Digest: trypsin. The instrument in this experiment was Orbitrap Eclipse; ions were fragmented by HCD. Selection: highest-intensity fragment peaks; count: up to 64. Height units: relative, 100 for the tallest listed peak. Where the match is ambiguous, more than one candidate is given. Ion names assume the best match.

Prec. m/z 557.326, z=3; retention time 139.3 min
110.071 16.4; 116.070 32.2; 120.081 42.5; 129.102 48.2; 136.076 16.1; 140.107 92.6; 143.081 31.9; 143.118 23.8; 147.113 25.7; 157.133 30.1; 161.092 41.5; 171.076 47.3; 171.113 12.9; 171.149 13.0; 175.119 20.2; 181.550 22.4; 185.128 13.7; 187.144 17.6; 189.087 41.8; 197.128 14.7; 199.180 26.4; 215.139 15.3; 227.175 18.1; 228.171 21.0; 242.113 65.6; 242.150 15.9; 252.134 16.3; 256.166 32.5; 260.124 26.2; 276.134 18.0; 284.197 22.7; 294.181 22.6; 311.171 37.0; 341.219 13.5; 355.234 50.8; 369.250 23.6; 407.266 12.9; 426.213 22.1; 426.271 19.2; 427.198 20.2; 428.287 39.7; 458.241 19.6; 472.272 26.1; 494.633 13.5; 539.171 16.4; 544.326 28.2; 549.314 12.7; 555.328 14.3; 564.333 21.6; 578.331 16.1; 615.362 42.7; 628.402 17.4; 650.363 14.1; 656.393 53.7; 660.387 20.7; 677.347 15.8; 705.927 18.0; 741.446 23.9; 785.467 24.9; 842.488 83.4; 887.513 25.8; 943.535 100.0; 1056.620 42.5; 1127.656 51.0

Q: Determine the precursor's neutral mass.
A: 1668.956 Da = 3 × (m/z − 1.00728).

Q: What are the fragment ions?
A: y1 +K 147.113, y2 +F 294.181, y3 +L 407.266, y4 +H 544.326, y5 +A 615.362, y7 +GI 785.467, y8 +G 842.488, y9 +T 943.535, y9^2 472.272, y10 +L 1056.620, y11 +A 1127.656, y11^2 564.333, y12^2 +K[Propionyl] 656.393, y13^2 +V 705.927, y14^2 +A 741.446, y14^3 494.633, b2 +ST 189.087, b3 +A 260.124, y1-H2O 129.102, y11-H2O^2 555.328, b2-H2O 171.076, b3-H2O 242.113, a2 161.092, int(AV-CO) 143.118, int(AL-CO) 157.133, int(AV) 171.113, int(AL) 185.128, int(LT-CO) 187.144, int(LT-H2O) 197.128, int(LT) 215.139, int(K[Propionyl]A-CO) 228.171, int(GIA) 242.150, int(K[Propionyl]A) 256.166, int(VK[Propionyl]) 284.197, int(AVK[Propionyl]) 355.234, int(K[Propionyl]AL) 369.250, int(AVK[Propionyl]A) 426.271, imm(H) 110.071, imm(F) 120.081

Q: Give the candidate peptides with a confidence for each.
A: STAVK[Propionyl]ALTGGIAHLFK [0.90]